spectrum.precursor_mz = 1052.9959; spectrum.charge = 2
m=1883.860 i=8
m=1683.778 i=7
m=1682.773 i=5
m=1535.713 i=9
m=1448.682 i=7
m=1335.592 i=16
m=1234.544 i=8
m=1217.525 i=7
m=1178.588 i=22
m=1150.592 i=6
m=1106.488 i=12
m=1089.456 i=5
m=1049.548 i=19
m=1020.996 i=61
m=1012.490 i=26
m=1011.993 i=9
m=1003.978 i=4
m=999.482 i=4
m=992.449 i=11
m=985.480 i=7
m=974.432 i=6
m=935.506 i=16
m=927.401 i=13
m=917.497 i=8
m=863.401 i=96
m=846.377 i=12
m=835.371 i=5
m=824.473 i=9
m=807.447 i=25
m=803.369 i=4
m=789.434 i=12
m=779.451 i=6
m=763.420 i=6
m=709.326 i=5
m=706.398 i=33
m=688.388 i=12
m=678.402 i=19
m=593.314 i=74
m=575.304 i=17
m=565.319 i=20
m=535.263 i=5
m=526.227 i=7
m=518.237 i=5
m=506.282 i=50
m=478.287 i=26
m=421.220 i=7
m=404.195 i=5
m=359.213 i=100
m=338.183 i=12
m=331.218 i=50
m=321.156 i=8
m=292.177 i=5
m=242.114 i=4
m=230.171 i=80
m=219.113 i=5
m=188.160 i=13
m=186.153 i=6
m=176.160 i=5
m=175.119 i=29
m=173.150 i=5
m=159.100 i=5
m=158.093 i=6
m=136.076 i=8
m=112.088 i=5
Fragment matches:
m/z 175.119: y1
m/z 338.183: y2
m/z 927.401: y8
m/z 359.213: b1
m/z 506.282: b2
m/z 593.314: b3
m/z 706.398: b4
m/z 807.447: b5
m/z 935.506: b6
m/z 1049.548: b7
m/z 1178.588: b8
m/z 158.093: y1-NH3
m/z 321.156: y2-NH3
m/z 421.220: y3-CH4SO
m/z 535.263: y4-CH4SO
m/z 709.326: y6-CH4SO
m/z 863.401: y8-CH4SO
m/z 992.449: y9-CH4SO
m/z 1106.488: y10-CH4SO
m/z 1234.544: y11-CH4SO
m/z 1335.592: y12-CH4SO
m/z 1448.682: y13-CH4SO
m/z 1535.713: y14-CH4SO
m/z 1682.773: y15-CH4SO
m/z 575.304: b3-H2O
m/z 688.388: b4-H2O
m/z 789.434: b5-H2O
m/z 917.497: b6-H2O
m/z 331.218: a1
m/z 478.287: a2
m/z 565.319: a3
m/z 678.402: a4
m/z 779.451: a5
m/z 1150.592: a8
m/z 1020.996: prec-CH4SO^2+
m/z 242.114: internal PGS
m/z 112.088: R-NH3 immonium
m/z 136.076: Y immonium
m/z 230.171: tag ion
m/z 1683.778: y15-CH4SO M+1
Rank 1: (tmt)-EFSLTQNEPGSSNM(ox)YR
How sure: very high
Close rivals: none
Modified residues: a TMT 6/10/11-plex tag on the N-terminus and oxidation on M14
Molecular formula: C86[13C]4H138N23[15N]O32S
Monoisotopic mass: 2103.9734 Da
Mass error: +1.8 ppm
Explained intensity: 84%
Protein match: Isoform 3 of Titin (Ttn, A2ASS6-3)
Residues: 4448-4463
Measured neutral mass: 2103.977 Da

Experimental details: The biological source of the sample is Mus musculus. Recorded for this sample: strain: C57BL/6 background; material: tibialis anterior muscle; health: mixed: healthy and Duchenne muscular dystrophy models; time: 16 weeks of age; multiplexed genotypes: wild type, mdx, mdx52 (3 mice each); fraction: IEF fraction 46. The proteins were cleaved with trypsin. Run on Q Exactive, fragmented with HCD.